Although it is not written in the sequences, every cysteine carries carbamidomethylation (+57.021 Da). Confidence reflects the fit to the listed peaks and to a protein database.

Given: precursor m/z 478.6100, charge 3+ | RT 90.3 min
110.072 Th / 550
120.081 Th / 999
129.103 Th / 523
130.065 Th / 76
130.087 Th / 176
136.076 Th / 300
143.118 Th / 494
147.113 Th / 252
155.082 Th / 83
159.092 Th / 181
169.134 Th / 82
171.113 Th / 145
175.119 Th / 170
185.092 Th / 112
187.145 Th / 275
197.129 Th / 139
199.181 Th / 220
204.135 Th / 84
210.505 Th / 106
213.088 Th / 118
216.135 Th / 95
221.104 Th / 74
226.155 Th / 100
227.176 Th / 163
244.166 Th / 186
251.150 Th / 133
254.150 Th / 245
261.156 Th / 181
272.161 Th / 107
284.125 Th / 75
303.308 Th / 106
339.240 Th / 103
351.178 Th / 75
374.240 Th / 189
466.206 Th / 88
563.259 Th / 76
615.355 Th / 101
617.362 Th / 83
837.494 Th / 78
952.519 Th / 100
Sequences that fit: {"GLTIPDGGVHIIGGK": "99%"}
Formula: C64H108N18O19 | Cleavages seen: 9 of 14 | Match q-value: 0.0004 | Neutral mass: 1432.808 Da | Order not fixed by the main ion series: G1-L2, I4-P5, G7-H10
Peak labels: 110.072 Imm-H, 129.103 y1-H2O, 143.118 a2, 147.113 y1, 254.150 b3-H2O, 374.240 y4, 244.166 y5^2, 261.156 y3, 130.087 y1-NH3, 171.113 b2, 272.161 b3, 952.519 y10, 204.135 y2, 837.494 y9, 563.259 int PDGGVH, 351.178 int GGVH

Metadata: This sample is of Mus musculus origin. The sample: strain: C57BL/6J; material: isolated lung alveolar type 2 cells; genotype: Sftpc I73T knock-in (I73T/CreERT). Digested with trypsin. Recorded with HCD fragmentation (instrument: Q Exactive HF).